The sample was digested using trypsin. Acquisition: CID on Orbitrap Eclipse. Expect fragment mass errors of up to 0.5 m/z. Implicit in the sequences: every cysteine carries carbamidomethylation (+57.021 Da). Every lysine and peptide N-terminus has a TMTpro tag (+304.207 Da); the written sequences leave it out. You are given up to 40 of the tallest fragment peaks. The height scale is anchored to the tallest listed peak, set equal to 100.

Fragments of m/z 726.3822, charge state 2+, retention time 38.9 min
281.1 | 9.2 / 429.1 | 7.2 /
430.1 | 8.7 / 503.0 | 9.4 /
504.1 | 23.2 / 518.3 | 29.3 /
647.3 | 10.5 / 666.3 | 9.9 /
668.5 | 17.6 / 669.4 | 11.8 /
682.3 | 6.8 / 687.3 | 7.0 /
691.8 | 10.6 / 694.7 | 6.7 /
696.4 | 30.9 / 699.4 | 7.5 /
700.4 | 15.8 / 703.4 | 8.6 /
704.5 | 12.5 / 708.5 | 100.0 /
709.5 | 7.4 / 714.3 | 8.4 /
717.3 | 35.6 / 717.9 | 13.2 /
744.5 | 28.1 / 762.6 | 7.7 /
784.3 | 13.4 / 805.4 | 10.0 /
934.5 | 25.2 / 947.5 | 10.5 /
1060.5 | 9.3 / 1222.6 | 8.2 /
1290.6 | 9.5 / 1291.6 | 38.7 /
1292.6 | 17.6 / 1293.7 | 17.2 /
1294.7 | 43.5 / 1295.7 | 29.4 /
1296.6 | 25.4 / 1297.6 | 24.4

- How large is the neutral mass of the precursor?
  From (m/z − 1.00728) × 2 we get 1450.750 Da.

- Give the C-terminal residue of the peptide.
  Arginine, i.e. R.

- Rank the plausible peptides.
  SLYHEGTQGR, near certain, 99%

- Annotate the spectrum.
  518.3 is y5+, 647.3 is y6+, 668.5 is b3+, 717.3 is precursor-H2O++, 784.3 is y7+, 805.4 is b4+, 934.5 is b5+, 947.5 is y8+, 1060.5 is y9+

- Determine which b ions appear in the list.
  b3, b4 and b5.

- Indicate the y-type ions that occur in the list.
  y5, y6, y7, y8 and y9.

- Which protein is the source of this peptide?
  Bacterial transcriptional activator domain-containing protein (KY5_4695, A0A291QE28), residues 869 to 878.